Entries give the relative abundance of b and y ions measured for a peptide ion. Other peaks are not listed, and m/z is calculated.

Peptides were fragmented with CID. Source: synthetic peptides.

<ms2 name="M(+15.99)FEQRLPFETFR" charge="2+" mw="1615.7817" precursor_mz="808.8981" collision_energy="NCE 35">
<msms>
  <Peak m_z="295.111" abundance="2" label="b2"/>
  <Peak m_z="322.187" abundance="2" label="y2"/>
  <Peak m_z="398.703" abundance="1" label="y6++"/>
  <Peak m_z="423.235" abundance="24" label="y3"/>
  <Peak m_z="424.154" abundance="6" label="b3"/>
  <Peak m_z="455.245" abundance="2" label="y7++"/>
  <Peak m_z="533.296" abundance="4" label="y8++"/>
  <Peak m_z="552.212" abundance="5" label="b4"/>
  <Peak m_z="597.784" abundance="100" label="b9++"/>
  <Peak m_z="648.308" abundance="2" label="b10++"/>
  <Peak m_z="661.846" abundance="3" label="y10++"/>
  <Peak m_z="699.346" abundance="3" label="y5"/>
  <Peak m_z="708.313" abundance="16" label="b5"/>
  <Peak m_z="721.842" abundance="3" label="b11++"/>
  <Peak m_z="735.380" abundance="14" label="y11++"/>
  <Peak m_z="796.399" abundance="37" label="y6"/>
  <Peak m_z="821.397" abundance="6" label="b6"/>
  <Peak m_z="909.483" abundance="17" label="y7"/>
  <Peak m_z="918.450" abundance="1" label="b7"/>
  <Peak m_z="1065.519" abundance="6" label="b8"/>
  <Peak m_z="1194.561" abundance="19" label="b9"/>
  <Peak m_z="1295.609" abundance="3" label="b10"/>
  <Peak m_z="1442.677" abundance="7" label="b11"/>
</msms>
</ms2>

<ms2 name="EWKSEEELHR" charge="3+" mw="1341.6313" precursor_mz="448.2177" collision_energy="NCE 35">
<msms>
  <Peak m_z="175.119" abundance="29" label="y1"/>
  <Peak m_z="213.135" abundance="57" label="y3++"/>
  <Peak m_z="277.656" abundance="29" label="y4++"/>
  <Peak m_z="312.178" abundance="100" label="y2"/>
  <Peak m_z="342.177" abundance="43" label="y5++"/>
  <Peak m_z="425.262" abundance="100" label="y3"/>
  <Peak m_z="450.215" abundance="57" label="y7++"/>
  <Peak m_z="514.262" abundance="43" label="y8++"/>
  <Peak m_z="554.305" abundance="57" label="y4"/>
  <Peak m_z="584.767" abundance="29" label="b9++"/>
</msms>
</ms2>

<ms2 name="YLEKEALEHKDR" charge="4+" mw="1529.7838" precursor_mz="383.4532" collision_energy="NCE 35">
<msms>
  <Peak m_z="175.119" abundance="2" label="y1"/>
  <Peak m_z="277.155" abundance="9" label="b2"/>
  <Peak m_z="278.154" abundance="21" label="y4++"/>
  <Peak m_z="290.146" abundance="3" label="y2"/>
  <Peak m_z="342.675" abundance="2" label="y5++"/>
  <Peak m_z="367.690" abundance="2" label="b6++"/>
  <Peak m_z="371.857" abundance="3" label="b9+++"/>
  <Peak m_z="375.872" abundance="2" label="y9+++"/>
  <Peak m_z="399.217" abundance="9" label="y6++"/>
  <Peak m_z="414.556" abundance="1" label="b10+++"/>
  <Peak m_z="418.241" abundance="2" label="y3"/>
  <Peak m_z="418.886" abundance="56" label="y10+++"/>
  <Peak m_z="434.735" abundance="9" label="y7++"/>
  <Peak m_z="452.898" abundance="2" label="b11+++"/>
  <Peak m_z="456.581" abundance="100" label="y11+++"/>
  <Peak m_z="488.753" abundance="1" label="b8++"/>
  <Peak m_z="499.257" abundance="7" label="y8++"/>
  <Peak m_z="563.304" abundance="3" label="y9++"/>
  <Peak m_z="627.826" abundance="1" label="y10++"/>
</msms>
</ms2>

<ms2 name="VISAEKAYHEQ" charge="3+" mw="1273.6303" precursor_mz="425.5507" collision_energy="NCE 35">
<msms>
  <Peak m_z="213.160" abundance="9" label="b2"/>
  <Peak m_z="413.178" abundance="1" label="y3"/>
  <Peak m_z="488.230" abundance="2" label="y8++"/>
  <Peak m_z="531.746" abundance="100" label="y9++"/>
  <Peak m_z="564.788" abundance="1" label="b10++"/>
  <Peak m_z="588.288" abundance="6" label="y10++"/>
</msms>
</ms2>

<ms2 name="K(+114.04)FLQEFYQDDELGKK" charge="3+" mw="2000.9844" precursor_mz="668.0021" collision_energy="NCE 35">
<msms>
  <Peak m_z="275.208" abundance="3" label="y2"/>
  <Peak m_z="287.682" abundance="4" label="y5++"/>
  <Peak m_z="316.182" abundance="1" label="b4++"/>
  <Peak m_z="332.229" abundance="9" label="y3"/>
  <Peak m_z="345.195" abundance="15" label="y6++"/>
  <Peak m_z="380.703" abundance="3" label="b5++"/>
  <Peak m_z="390.214" abundance="22" label="b2"/>
  <Peak m_z="402.709" abundance="5" label="y7++"/>
  <Peak m_z="445.313" abundance="16" label="y4"/>
  <Peak m_z="454.237" abundance="3" label="b6++"/>
  <Peak m_z="466.738" abundance="6" label="y8++"/>
  <Peak m_z="503.298" abundance="26" label="b3"/>
  <Peak m_z="535.769" abundance="4" label="b7++"/>
  <Peak m_z="548.269" abundance="30" label="y9++"/>
  <Peak m_z="574.356" abundance="23" label="y5"/>
  <Peak m_z="599.798" abundance="4" label="b8++"/>
  <Peak m_z="621.804" abundance="25" label="y10++"/>
  <Peak m_z="631.356" abundance="14" label="b4"/>
  <Peak m_z="657.312" abundance="12" label="b9++"/>
  <Peak m_z="686.325" abundance="15" label="y11++"/>
  <Peak m_z="689.383" abundance="24" label="y6"/>
  <Peak m_z="714.825" abundance="9" label="b10++"/>
  <Peak m_z="750.354" abundance="19" label="y12++"/>
  <Peak m_z="760.399" abundance="38" label="b5"/>
  <Peak m_z="779.346" abundance="4" label="b11++"/>
  <Peak m_z="804.410" abundance="62" label="y7"/>
  <Peak m_z="806.896" abundance="100" label="y13++"/>
  <Peak m_z="835.888" abundance="2" label="b12++"/>
  <Peak m_z="864.399" abundance="2" label="b13++"/>
  <Peak m_z="880.430" abundance="50" label="y14++"/>
  <Peak m_z="907.467" abundance="48" label="b6"/>
  <Peak m_z="928.447" abundance="2" label="b14++"/>
  <Peak m_z="932.468" abundance="37" label="y8"/>
  <Peak m_z="1070.531" abundance="14" label="b7"/>
  <Peak m_z="1095.532" abundance="23" label="y9"/>
  <Peak m_z="1198.589" abundance="2" label="b8"/>
  <Peak m_z="1242.600" abundance="5" label="y10"/>
  <Peak m_z="1313.616" abundance="4" label="b9"/>
  <Peak m_z="1371.643" abundance="3" label="y11"/>
  <Peak m_z="1428.643" abundance="2" label="b10"/>
  <Peak m_z="1670.770" abundance="1" label="b12"/>
</msms>
</ms2>

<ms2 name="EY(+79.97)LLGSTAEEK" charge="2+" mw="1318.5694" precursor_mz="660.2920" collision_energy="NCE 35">
<msms>
  <Peak m_z="276.155" abundance="3" label="y2"/>
  <Peak m_z="332.661" abundance="1" label="y6++"/>
  <Peak m_z="361.172" abundance="4" label="y7++"/>
  <Peak m_z="373.080" abundance="6" label="b2"/>
  <Peak m_z="405.198" abundance="6" label="y3"/>
  <Peak m_z="474.256" abundance="5" label="y9++"/>
  <Peak m_z="476.235" abundance="11" label="y4"/>
  <Peak m_z="486.164" abundance="9" label="b3"/>
  <Peak m_z="577.283" abundance="28" label="y5"/>
  <Peak m_z="595.771" abundance="2" label="y10++"/>
  <Peak m_z="599.248" abundance="12" label="b4"/>
  <Peak m_z="664.315" abundance="1" label="y6"/>
  <Peak m_z="721.336" abundance="100" label="y7"/>
  <Peak m_z="743.301" abundance="2" label="b6"/>
  <Peak m_z="834.420" abundance="28" label="y8"/>
  <Peak m_z="915.386" abundance="2" label="b8"/>
  <Peak m_z="947.504" abundance="17" label="y9"/>
  <Peak m_z="1044.429" abundance="2" label="b9"/>
  <Peak m_z="1173.471" abundance="3" label="b10"/>
</msms>
</ms2>

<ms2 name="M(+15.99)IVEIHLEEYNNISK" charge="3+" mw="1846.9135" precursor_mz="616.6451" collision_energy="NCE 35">
<msms>
  <Peak m_z="234.145" abundance="2" label="y2"/>
  <Peak m_z="261.127" abundance="4" label="b2"/>
  <Peak m_z="360.195" abundance="4" label="b3"/>
  <Peak m_z="370.194" abundance="2" label="b6++"/>
  <Peak m_z="461.272" abundance="1" label="y4"/>
  <Peak m_z="489.238" abundance="3" label="b4"/>
  <Peak m_z="491.257" abundance="2" label="b8++"/>
  <Peak m_z="555.277" abundance="2" label="y9++"/>
  <Peak m_z="555.779" abundance="4" label="b9++"/>
  <Peak m_z="575.315" abundance="2" label="y5"/>
  <Peak m_z="602.322" abundance="2" label="b5"/>
  <Peak m_z="623.807" abundance="5" label="y10++"/>
  <Peak m_z="680.349" abundance="20" label="y11++"/>
  <Peak m_z="738.378" abundance="3" label="y6"/>
  <Peak m_z="739.381" abundance="3" label="b6"/>
  <Peak m_z="744.870" abundance="21" label="y12++"/>
  <Peak m_z="751.353" abundance="2" label="b12++"/>
  <Peak m_z="794.404" abundance="100" label="y13++"/>
  <Peak m_z="807.895" abundance="2" label="b13++"/>
  <Peak m_z="851.411" abundance="9" label="b14++"/>
  <Peak m_z="852.465" abundance="2" label="b7"/>
  <Peak m_z="867.421" abundance="4" label="y7"/>
  <Peak m_z="996.463" abundance="4" label="y8"/>
  <Peak m_z="1109.547" abundance="2" label="y9"/>
  <Peak m_z="1110.550" abundance="1" label="b9"/>
</msms>
</ms2>

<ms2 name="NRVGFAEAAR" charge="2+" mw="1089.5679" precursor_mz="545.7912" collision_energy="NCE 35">
<msms>
  <Peak m_z="175.119" abundance="34" label="y1"/>
  <Peak m_z="246.156" abundance="6" label="y2"/>
  <Peak m_z="259.140" abundance="2" label="y5++"/>
  <Peak m_z="271.151" abundance="24" label="b2"/>
  <Peak m_z="287.658" abundance="3" label="b5++"/>
  <Peak m_z="317.193" abundance="63" label="y3"/>
  <Peak m_z="323.177" abundance="2" label="b6++"/>
  <Peak m_z="332.674" abundance="1" label="y6++"/>
  <Peak m_z="361.185" abundance="2" label="y7++"/>
  <Peak m_z="370.220" abundance="7" label="b3"/>
  <Peak m_z="387.698" abundance="4" label="b7++"/>
  <Peak m_z="410.719" abundance="6" label="y8++"/>
  <Peak m_z="423.217" abundance="6" label="b8++"/>
  <Peak m_z="427.241" abundance="5" label="b4"/>
  <Peak m_z="446.236" abundance="12" label="y4"/>
  <Peak m_z="458.735" abundance="6" label="b9++"/>
  <Peak m_z="488.770" abundance="13" label="y9++"/>
  <Peak m_z="517.273" abundance="29" label="y5"/>
  <Peak m_z="574.310" abundance="11" label="b5"/>
  <Peak m_z="645.347" abundance="20" label="b6"/>
  <Peak m_z="664.341" abundance="14" label="y6"/>
  <Peak m_z="721.363" abundance="75" label="y7"/>
  <Peak m_z="774.389" abundance="100" label="b7"/>
  <Peak m_z="820.431" abundance="77" label="y8"/>
  <Peak m_z="845.426" abundance="30" label="b8"/>
  <Peak m_z="916.464" abundance="54" label="b9"/>
</msms>
</ms2>

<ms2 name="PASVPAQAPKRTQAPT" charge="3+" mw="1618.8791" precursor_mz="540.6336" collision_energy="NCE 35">
<msms>
  <Peak m_z="169.097" abundance="6" label="b2"/>
  <Peak m_z="217.118" abundance="4" label="y2"/>
  <Peak m_z="256.129" abundance="4" label="b3"/>
  <Peak m_z="288.155" abundance="4" label="y3"/>
  <Peak m_z="337.185" abundance="10" label="y6++"/>
  <Peak m_z="355.198" abundance="5" label="b4"/>
  <Peak m_z="449.759" abundance="5" label="y8++"/>
  <Peak m_z="485.277" abundance="3" label="y9++"/>
  <Peak m_z="517.262" abundance="5" label="y5"/>
  <Peak m_z="523.287" abundance="3" label="b6"/>
  <Peak m_z="584.825" abundance="1" label="y11++"/>
  <Peak m_z="602.844" abundance="3" label="b12++"/>
  <Peak m_z="633.352" abundance="85" label="y12++"/>
  <Peak m_z="651.346" abundance="1" label="b7"/>
  <Peak m_z="673.363" abundance="1" label="y6"/>
  <Peak m_z="682.886" abundance="9" label="y13++"/>
  <Peak m_z="702.391" abundance="5" label="b14++"/>
  <Peak m_z="726.402" abundance="100" label="y14++"/>
  <Peak m_z="750.918" abundance="2" label="b15++"/>
  <Peak m_z="761.920" abundance="29" label="y15++"/>
  <Peak m_z="898.510" abundance="4" label="y8"/>
  <Peak m_z="969.548" abundance="2" label="y9"/>
</msms>
</ms2>

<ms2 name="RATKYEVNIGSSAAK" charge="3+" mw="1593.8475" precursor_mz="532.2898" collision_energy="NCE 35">
<msms>
  <Peak m_z="218.150" abundance="3" label="y2"/>
  <Peak m_z="228.146" abundance="5" label="b2"/>
  <Peak m_z="310.679" abundance="5" label="b5++"/>
  <Peak m_z="329.193" abundance="5" label="b3"/>
  <Peak m_z="374.203" abundance="3" label="y8++"/>
  <Peak m_z="375.201" abundance="11" label="b6++"/>
  <Peak m_z="376.219" abundance="18" label="y4"/>
  <Peak m_z="424.735" abundance="37" label="b7++"/>
  <Peak m_z="457.288" abundance="21" label="b4"/>
  <Peak m_z="463.251" abundance="11" label="y5"/>
  <Peak m_z="481.756" abundance="18" label="b8++"/>
  <Peak m_z="488.259" abundance="13" label="y10++"/>
  <Peak m_z="520.273" abundance="100" label="y6"/>
  <Peak m_z="610.325" abundance="3" label="b11++"/>
  <Peak m_z="620.352" abundance="13" label="b5"/>
  <Peak m_z="633.357" abundance="39" label="y7"/>
  <Peak m_z="633.838" abundance="13" label="y12++"/>
  <Peak m_z="653.841" abundance="5" label="b12++"/>
  <Peak m_z="689.360" abundance="8" label="b13++"/>
  <Peak m_z="719.880" abundance="8" label="y14++"/>
  <Peak m_z="724.878" abundance="11" label="b14++"/>
  <Peak m_z="747.400" abundance="47" label="y8"/>
  <Peak m_z="749.394" abundance="13" label="b6"/>
  <Peak m_z="846.468" abundance="24" label="y9"/>
  <Peak m_z="848.462" abundance="8" label="b7"/>
  <Peak m_z="975.511" abundance="3" label="y10"/>
</msms>
</ms2>

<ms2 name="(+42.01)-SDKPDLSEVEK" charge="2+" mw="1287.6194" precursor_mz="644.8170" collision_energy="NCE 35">
<msms>
  <Peak m_z="276.155" abundance="2" label="y2"/>
  <Peak m_z="373.172" abundance="1" label="b3"/>
  <Peak m_z="375.224" abundance="4" label="y3"/>
  <Peak m_z="458.735" abundance="2" label="y8++"/>
  <Peak m_z="504.266" abundance="2" label="y4"/>
  <Peak m_z="522.782" abundance="19" label="y9++"/>
  <Peak m_z="571.764" abundance="1" label="b10++"/>
  <Peak m_z="580.296" abundance="4" label="y10++"/>
  <Peak m_z="585.251" abundance="7" label="b5"/>
  <Peak m_z="591.298" abundance="5" label="y5"/>
  <Peak m_z="698.336" abundance="2" label="b6"/>
  <Peak m_z="704.383" abundance="14" label="y6"/>
  <Peak m_z="785.368" abundance="1" label="b7"/>
  <Peak m_z="819.409" abundance="4" label="y7"/>
  <Peak m_z="914.410" abundance="4" label="b8"/>
  <Peak m_z="916.462" abundance="100" label="y8"/>
  <Peak m_z="1013.479" abundance="3" label="b9"/>
  <Peak m_z="1142.521" abundance="4" label="b10"/>
</msms>
</ms2>

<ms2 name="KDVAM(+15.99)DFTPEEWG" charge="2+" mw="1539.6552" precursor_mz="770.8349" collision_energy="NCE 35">
<msms>
  <Peak m_z="244.129" abundance="1" label="b2"/>
  <Peak m_z="262.119" abundance="9" label="y2"/>
  <Peak m_z="343.198" abundance="2" label="b3"/>
  <Peak m_z="391.161" abundance="2" label="y3"/>
  <Peak m_z="414.235" abundance="3" label="b4"/>
  <Peak m_z="511.237" abundance="5" label="b9++"/>
  <Peak m_z="520.204" abundance="1" label="y4"/>
  <Peak m_z="561.270" abundance="10" label="b5"/>
  <Peak m_z="575.758" abundance="2" label="b10++"/>
  <Peak m_z="617.257" abundance="81" label="y5"/>
  <Peak m_z="640.279" abundance="23" label="b11++"/>
  <Peak m_z="676.297" abundance="10" label="b6"/>
  <Peak m_z="718.304" abundance="31" label="y6"/>
  <Peak m_z="733.319" abundance="68" label="b12++"/>
  <Peak m_z="823.365" abundance="33" label="b7"/>
  <Peak m_z="865.373" abundance="4" label="y7"/>
  <Peak m_z="924.413" abundance="100" label="b8"/>
  <Peak m_z="980.400" abundance="8" label="y8"/>
  <Peak m_z="1021.466" abundance="1" label="b9"/>
  <Peak m_z="1127.435" abundance="4" label="y9"/>
  <Peak m_z="1150.509" abundance="10" label="b10"/>
  <Peak m_z="1198.472" abundance="3" label="y10"/>
  <Peak m_z="1279.551" abundance="54" label="b11"/>
</msms>
</ms2>